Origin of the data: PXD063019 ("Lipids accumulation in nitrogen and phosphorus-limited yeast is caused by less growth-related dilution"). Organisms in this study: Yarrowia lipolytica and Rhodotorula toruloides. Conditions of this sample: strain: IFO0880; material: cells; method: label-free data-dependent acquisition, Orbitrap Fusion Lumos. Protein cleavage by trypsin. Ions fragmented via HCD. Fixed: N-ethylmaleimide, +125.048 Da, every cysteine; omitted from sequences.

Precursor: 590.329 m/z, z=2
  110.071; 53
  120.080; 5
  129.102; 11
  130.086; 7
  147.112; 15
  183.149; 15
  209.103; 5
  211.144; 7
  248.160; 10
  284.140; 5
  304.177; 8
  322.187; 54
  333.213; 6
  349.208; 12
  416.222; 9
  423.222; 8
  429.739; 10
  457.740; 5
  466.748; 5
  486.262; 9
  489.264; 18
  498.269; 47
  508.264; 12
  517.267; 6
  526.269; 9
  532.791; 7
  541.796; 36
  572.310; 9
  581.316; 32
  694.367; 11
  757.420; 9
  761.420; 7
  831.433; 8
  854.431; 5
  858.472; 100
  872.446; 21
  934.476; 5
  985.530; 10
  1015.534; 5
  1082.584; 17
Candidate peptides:
1. LAHPWLESVK (0.99)
Elemental formula: C56H86N14O14; Theoretical neutral mass: 1178.6448 Da; Share of listed intensity explained: 58%; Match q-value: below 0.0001; Neutral mass: 1178.643 Da; Residues whose order the peaks leave open: L1-A2, W5-E7
Explained peaks:
110.071	Imm-H
129.102	y1-H2O+
130.086	y1-NH3+
147.112	y1+
209.103	internal AH
284.140	internal PW
304.177	b3-H2O+
322.187	b3+
333.213	y3+
429.739	y7++
489.264	y8-H2O++
498.269	y8++
526.269	internal PWLE
761.420	y6+
858.472	y7+
934.476	b8+
1015.534	b9-H2O+